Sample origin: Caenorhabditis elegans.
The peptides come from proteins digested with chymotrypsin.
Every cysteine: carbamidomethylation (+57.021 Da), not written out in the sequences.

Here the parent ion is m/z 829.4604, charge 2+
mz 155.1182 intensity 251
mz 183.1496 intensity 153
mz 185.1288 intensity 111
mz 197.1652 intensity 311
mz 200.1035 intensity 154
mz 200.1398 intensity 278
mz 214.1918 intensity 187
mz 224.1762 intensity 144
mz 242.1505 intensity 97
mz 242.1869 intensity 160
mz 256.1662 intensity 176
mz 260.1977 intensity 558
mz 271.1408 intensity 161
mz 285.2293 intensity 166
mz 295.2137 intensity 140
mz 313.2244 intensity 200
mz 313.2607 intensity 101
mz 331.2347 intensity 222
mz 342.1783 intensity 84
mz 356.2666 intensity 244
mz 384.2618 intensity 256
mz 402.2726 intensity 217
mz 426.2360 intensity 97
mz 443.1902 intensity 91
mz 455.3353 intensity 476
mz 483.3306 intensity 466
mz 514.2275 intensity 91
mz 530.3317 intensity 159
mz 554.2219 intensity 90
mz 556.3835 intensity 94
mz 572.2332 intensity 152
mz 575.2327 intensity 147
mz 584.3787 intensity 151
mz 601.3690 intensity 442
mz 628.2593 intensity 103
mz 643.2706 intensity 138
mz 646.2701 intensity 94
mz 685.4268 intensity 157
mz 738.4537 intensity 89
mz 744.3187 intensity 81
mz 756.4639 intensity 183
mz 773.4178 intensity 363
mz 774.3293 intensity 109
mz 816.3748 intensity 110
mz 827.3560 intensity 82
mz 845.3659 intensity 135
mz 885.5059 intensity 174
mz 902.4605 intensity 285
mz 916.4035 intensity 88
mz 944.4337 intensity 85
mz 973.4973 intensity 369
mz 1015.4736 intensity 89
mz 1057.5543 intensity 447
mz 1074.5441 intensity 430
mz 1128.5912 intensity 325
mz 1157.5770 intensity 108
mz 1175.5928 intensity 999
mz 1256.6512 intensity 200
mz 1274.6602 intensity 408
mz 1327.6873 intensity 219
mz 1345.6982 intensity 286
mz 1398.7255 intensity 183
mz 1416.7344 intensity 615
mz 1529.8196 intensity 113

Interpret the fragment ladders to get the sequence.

Since the precursor at m/z 829.4604 has charge 2+, its neutral mass is 1656.906 Da.

Beginning at water plus a proton (19.018), read the y ions from the C-terminus:
y2 260.1977: +241.1799 = tentatively K + L/I, order unknown
y3 331.2347: +71.0370 = A
y4 402.2726: +71.0379 = A
y5 530.3317: +128.0591 = Q
y6 601.3690: +71.0373 = A
y8 773.4178: +172.0488 = tentatively D + G, order unknown
y9 902.4605: +129.0427 = E
y10 973.4973: +71.0368 = A
y11 1074.5441: +101.0468 = T
y12 1175.5928: +101.0487 = T
y13 1274.6602: +99.0674 = V
y14 1345.6982: +71.0380 = A
y15 1416.7344: +71.0362 = A
y16 1529.8196: +113.0852 = L/I
Gap between the last y ion and the whole peptide (MH+): 128.09 = K

Reading the b ions from the N-terminus, with a proton (1.007) as the start:
b2 242.1869: +241.1796 = tentatively K + L/I, order unknown
b3 313.2244: +71.0375 = A
b4 384.2618: +71.0374 = A
b5 483.3306: +99.0688 = V
b6 584.3787: +101.0481 = T
b7 685.4268: +101.0481 = T
b8 756.4639: +71.0371 = A
b9 885.5059: +129.0420 = E
b11 1057.5543: +172.0484 = tentatively D + G, order unknown
b12 1128.5912: +71.0369 = A
b13 1256.6512: +128.0600 = Q
b14 1327.6873: +71.0361 = A
b15 1398.7255: +71.0382 = A
What remains between the final b ion and the whole peptide (MH+, less water)? 241.18 = tentatively K + L/I, order unknown

What the steps support is KLAAVTTAE<gap 172.0484>AQAA<gap 241.1799>; they leave the rest open. I and L are not distinguished.

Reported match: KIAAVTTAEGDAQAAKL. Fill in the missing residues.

172.0484 = GD (calculated 172.048)
241.1799 = KL (calculated 241.179)
Whole peptide: calculated 1656.905 Da, measured 1656.906.

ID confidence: confident, 99%
Assigned peaks: internal IA at 185.1288, internal AQ at 200.1035, internal AK at 200.1398, a2 at 214.1918, b2-H2O at 224.1762, internal AAV at 242.1505, b2 at 242.1869, internal IAA at 256.1662, y2 at 260.1977, internal AQA at 271.1408, a3 at 285.2293, b3-H2O at 295.2137, b3 at 313.2244, y3 at 331.2347, internal AQAA at 342.1783, a4 at 356.2666, b4 at 384.2618, y4 at 402.2726, a5 at 455.3353, b5 at 483.3306, y5 at 530.3317, a6 at 556.3835, b6 at 584.3787, y6 at 601.3690, b7 at 685.4268, b8-H2O at 738.4537, b8 at 756.4639, y8 at 773.4178, b9 at 885.5059, y9 at 902.4605, y10 at 973.4973, b11 at 1057.5543, y11 at 1074.5441, b12 at 1128.5912, y12-H2O at 1157.5770, y12 at 1175.5928, b13 at 1256.6512, y13 at 1274.6602, b14 at 1327.6873, y14 at 1345.6982, b15 at 1398.7255, y15 at 1416.7344, y16 at 1529.8196